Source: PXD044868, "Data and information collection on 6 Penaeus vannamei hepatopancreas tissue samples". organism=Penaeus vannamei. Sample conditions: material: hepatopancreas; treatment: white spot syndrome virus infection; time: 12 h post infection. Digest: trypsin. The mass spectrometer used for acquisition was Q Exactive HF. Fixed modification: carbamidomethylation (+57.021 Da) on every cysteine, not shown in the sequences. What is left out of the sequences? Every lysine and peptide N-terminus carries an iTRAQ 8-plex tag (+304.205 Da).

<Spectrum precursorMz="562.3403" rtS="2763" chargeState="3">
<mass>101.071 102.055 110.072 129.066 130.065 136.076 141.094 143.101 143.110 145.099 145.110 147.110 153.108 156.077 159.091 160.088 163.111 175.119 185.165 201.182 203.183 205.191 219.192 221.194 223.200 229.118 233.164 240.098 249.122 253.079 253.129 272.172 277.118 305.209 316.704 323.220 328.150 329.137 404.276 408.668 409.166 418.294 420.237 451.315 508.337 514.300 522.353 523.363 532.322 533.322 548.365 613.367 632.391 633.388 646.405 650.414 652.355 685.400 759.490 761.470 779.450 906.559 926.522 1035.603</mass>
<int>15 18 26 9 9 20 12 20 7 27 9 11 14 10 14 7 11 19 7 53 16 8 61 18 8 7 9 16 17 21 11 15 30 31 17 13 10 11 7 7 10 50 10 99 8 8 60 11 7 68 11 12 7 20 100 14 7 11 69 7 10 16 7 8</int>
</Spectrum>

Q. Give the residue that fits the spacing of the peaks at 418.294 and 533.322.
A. Gap 115.028: asparagine (N) with deamidation, residue mass 115.027.

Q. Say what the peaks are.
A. y1 (451.315), y2 (522.353), y3 (650.414), y4 (779.450), y5 (926.522), b1 (418.294), b2 (533.322), b3 (646.405), b4 (759.490), b5 (906.559), b6 (1035.603), y3-NH3 (633.388), int N[Deamidated]L (229.118), int FE-CO (249.122), int FE (277.118), immonium Q (101.071), immonium E (102.055), intact tag (305.209)

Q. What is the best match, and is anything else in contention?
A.
- IN[Deamidated]LIFEQAK, 99%